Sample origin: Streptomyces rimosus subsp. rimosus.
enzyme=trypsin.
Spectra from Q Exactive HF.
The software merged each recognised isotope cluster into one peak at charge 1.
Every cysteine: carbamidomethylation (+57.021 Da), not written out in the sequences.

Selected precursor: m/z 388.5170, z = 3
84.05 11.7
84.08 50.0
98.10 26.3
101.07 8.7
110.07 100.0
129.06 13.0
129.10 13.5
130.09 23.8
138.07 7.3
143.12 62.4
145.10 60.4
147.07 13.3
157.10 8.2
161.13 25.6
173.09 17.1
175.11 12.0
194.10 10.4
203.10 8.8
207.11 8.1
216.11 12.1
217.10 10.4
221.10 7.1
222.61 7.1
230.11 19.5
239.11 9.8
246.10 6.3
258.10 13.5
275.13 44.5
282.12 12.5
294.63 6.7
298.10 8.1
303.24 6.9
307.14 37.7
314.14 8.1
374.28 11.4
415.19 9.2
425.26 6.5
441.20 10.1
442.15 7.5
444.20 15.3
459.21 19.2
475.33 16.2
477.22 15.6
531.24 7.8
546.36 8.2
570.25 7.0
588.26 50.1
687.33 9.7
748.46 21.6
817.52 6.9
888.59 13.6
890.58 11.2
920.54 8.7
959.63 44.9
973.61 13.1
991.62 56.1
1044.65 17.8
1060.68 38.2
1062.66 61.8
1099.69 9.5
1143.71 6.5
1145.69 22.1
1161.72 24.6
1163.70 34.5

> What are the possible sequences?
1) HHTTVGSHCK (secure, 99%)

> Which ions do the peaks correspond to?
307.14	y2
444.20	y3
222.61	y3²⁺
531.24	y4
588.26	y5
294.63	y5²⁺
687.33	y6
275.13	b2
138.07	b2²⁺
477.22	b4
239.11	b4²⁺
129.10	y1-H2O
130.09	y1-NH3
570.25	y5-H2O
459.21	b4-H2O
230.11	b4-H2O²⁺
282.12	int GSH
442.15	int GSHC
84.08	imm. K-NH3
110.07	imm. H

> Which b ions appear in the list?
b2 and b4.

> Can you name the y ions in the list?
y2, y3, y4, y5 and y6.

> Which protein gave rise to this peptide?
Bifunctional protein GlmU (glmU, A0ABY3ZA39), residues 404 to 413.

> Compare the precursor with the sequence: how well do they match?
That is an error of -0.9 ppm, since the calculated m/z is 388.5173.